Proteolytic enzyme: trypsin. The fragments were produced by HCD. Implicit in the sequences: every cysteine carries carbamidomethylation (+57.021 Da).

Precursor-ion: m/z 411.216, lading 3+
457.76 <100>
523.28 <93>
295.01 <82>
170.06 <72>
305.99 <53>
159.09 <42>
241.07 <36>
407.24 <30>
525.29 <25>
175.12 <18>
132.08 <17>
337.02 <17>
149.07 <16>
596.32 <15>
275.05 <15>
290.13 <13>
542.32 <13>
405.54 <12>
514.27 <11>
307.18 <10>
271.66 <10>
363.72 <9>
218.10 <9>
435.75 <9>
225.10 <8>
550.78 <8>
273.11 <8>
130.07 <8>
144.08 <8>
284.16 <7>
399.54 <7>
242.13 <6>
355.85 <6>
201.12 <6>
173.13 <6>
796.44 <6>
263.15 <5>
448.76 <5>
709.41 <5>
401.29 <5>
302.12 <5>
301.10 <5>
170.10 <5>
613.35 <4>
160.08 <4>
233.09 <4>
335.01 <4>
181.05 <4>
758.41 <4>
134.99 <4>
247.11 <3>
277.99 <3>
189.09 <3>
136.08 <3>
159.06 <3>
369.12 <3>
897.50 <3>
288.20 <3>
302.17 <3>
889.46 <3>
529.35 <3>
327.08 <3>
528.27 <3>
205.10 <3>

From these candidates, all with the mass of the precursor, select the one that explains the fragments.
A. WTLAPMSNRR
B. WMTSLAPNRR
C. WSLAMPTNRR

WMTSLAPNRR, candidate B.

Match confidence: firm
Fragment annotation: 175.12 y1 | 542.32 y4 | 271.66 y4 2+ | 613.35 y5 | 307.18 y5 2+ | 363.72 y6 2+ | 407.24 y7 2+ | 457.76 y8 2+ | 523.28 y9 2+ | 525.29 y4-NH3 | 263.15 y4-NH3 2+ | 596.32 y5-NH3 | 709.41 y6-NH3 | 796.44 y7-NH3 | 897.50 y8-NH3 | 448.76 y8-H2O 2+ | 514.27 y9-H2O 2+ | 290.13 a2 | 405.54 precursor-NH3 3+ | 173.13 SL-CO internal | 189.09 TS internal | 201.12 SL internal | 205.10 MT-CO internal | 233.09 MT internal | 284.16 TSL-H2O internal | 302.17 TSL internal | 159.09 immonium W